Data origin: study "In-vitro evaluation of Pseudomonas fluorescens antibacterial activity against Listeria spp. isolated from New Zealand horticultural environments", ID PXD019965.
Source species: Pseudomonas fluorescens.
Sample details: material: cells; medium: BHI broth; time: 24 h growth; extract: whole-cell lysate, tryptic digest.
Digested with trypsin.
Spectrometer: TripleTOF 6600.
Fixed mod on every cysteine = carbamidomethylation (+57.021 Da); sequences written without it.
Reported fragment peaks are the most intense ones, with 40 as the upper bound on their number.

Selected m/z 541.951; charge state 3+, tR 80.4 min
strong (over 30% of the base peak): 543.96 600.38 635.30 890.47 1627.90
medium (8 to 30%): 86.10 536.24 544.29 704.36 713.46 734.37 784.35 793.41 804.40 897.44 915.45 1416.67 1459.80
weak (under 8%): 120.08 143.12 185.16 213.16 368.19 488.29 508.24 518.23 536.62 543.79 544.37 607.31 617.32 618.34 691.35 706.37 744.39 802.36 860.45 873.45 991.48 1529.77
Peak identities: y7 793.41 | y8 890.47 | b5 536.24 | b6 635.30 | b7 734.37 | y8-NH3 873.45 | b5-H2O 518.23 | a5 508.24 | imm L/I 86.10 | imm F 120.08
Assignment: SGYDIVVPSNNFLAK (0.90)
Mods: none
Theoretical neutral mass: 1622.8304 Da
Cleavages seen: 4 of 14
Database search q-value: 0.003
Residues whose order the peaks leave open: S1-I5, S9-K15